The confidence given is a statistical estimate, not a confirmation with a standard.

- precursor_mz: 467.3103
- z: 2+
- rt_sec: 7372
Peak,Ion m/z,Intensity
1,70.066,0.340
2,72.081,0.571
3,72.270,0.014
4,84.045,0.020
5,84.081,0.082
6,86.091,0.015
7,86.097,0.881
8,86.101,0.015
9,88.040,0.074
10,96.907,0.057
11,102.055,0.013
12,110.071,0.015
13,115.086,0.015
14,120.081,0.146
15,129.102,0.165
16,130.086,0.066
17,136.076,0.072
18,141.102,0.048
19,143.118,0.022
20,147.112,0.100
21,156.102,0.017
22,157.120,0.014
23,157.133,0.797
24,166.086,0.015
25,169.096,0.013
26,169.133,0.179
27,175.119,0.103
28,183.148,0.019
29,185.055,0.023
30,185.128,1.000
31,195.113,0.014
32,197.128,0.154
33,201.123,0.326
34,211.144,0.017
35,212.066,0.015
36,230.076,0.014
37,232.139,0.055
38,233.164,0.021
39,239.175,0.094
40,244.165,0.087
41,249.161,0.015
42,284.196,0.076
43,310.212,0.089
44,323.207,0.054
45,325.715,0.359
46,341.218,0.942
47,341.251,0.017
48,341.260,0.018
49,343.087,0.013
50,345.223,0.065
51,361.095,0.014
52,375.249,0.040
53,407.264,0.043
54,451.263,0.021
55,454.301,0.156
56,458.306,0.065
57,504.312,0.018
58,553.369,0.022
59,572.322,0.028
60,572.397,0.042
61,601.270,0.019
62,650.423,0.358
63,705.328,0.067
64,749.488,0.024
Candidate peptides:
  ALVPVLPPK - 0.99
Calculated mass: 932.6059 Da | Error: +0.2 ppm | Bond coverage: 7 of 8 | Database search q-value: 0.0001 | Precursor neutral mass: 932.606 Da
Peak annotations: 70.07 -> immonium P; 72.08 -> immonium V; 84.08 -> immonium K-NH3; 86.10 -> immonium L/I; 129.10 -> y1-H2O; 130.09 -> y1-NH3; 147.11 -> y1; 157.13 -> a2; 169.13 -> VP-CO internal; 183.15 -> LP-CO internal; 185.13 -> b2; 195.11 -> PP internal; 197.13 -> VP internal; 211.14 -> LP internal; 244.17 -> y2; 284.20 -> b3; 310.21 -> LVP internal; 323.21 -> y3-H2O; 325.72 -> y6^2; 341.22 -> y3; 375.25 -> y7^2; 407.26 -> PVLP internal; 454.30 -> y4; 458.31 -> p-H2O^2; 553.37 -> y5; 650.42 -> y6; 749.49 -> y7

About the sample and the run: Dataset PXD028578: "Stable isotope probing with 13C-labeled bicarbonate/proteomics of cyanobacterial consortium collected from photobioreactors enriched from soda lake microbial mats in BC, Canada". Conditions of this sample: organism: cyanobacterial consortium (Candidatus Phormidium alkaliphilum with heterotrophic bacteria); material: cell pellet; treatment: 13C-bicarbonate (2% 13C); setting: stirred photobioreactor, 16:8 h light:dark. Proteins were digested with trypsin. MS instrument: Q Exactive | fragmentation: HCD.